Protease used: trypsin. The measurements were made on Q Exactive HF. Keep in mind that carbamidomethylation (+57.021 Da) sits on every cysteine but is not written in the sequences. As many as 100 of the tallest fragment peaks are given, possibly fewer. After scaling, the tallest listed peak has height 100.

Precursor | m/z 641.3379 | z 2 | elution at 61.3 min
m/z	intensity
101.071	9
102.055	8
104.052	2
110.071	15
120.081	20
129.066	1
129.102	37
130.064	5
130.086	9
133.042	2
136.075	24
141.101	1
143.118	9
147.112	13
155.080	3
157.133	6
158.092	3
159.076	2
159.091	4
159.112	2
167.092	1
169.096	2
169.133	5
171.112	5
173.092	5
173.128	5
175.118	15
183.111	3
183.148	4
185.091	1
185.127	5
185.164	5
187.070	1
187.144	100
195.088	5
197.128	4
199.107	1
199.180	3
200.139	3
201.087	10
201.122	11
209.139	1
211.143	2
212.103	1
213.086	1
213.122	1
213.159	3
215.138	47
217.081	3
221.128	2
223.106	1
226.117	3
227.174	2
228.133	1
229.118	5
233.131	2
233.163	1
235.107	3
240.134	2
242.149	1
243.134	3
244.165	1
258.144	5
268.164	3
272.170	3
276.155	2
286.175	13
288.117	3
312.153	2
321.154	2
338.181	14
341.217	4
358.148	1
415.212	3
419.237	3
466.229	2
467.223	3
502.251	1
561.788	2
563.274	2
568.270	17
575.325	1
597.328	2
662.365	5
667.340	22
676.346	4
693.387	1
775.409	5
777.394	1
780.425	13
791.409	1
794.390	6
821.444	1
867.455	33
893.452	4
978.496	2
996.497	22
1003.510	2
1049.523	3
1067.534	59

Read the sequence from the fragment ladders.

The precursor m/z of 641.3379 at charge 2+ translates to a neutral mass of 1280.661 Da.

The y-ion series, read from the C-terminus, with a start of 19.018 (water plus a proton):
y1 175.118: +156.100 = R
y2 338.181: +163.063 = Y
y3 467.223: +129.042 = E
y4 568.270: +101.047 = T
y5 667.340: +99.070 = V
y6 780.425: +113.085 = L/I
y7 867.455: +87.030 = S
y8 996.497: +129.042 = E
y9 1067.534: +71.037 = A
How far from the last y ion to MH+? 214.13 = a mass that would fit L/I + T

The b series goes from the N-terminus, and its starting value is a proton (1.007):
b2 215.138: +214.131 = a mass that would fit L/I + T
b3 286.175: +71.037 = A
b5 502.251: +216.076 = a mass that would fit D + T, or E + S

These steps get as far as <gap 214.131>AESLVTEYR, leaving the gaps open. L stands for leucine or isoleucine, which have the same mass.

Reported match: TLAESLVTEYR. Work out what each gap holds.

- TL: calculated 214.132, observed 214.131
Whole peptide: calculated 1280.661 Da, measured 1280.661.

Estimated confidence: almost certain
Fragment matches: 102.055 Imm-E | 136.075 Imm-Y | 157.133 internal LA-CO | 158.092 y1-NH3 | 173.092 internal AE-CO | 173.128 internal SL-CO | 175.118 y1 | 183.111 internal SL-H2O | 185.127 internal LA | 185.164 internal LV-CO | 187.144 a2 | 197.128 b2-H2O | 201.087 internal AE | 201.122 internal SL | 213.159 internal LV | 215.138 b2 | 217.081 internal ES | 268.164 b3-H2O | 286.175 b3 | 288.117 internal AES | 321.154 y2-NH3 | 338.181 y2 | 467.223 y3 | 502.251 b5 | 568.270 y4 | 597.328 b6-H2O | 667.340 y5 | 780.425 y6 | 867.455 y7 | 996.497 y8 | 1049.523 y9-H2O | 1067.534 y9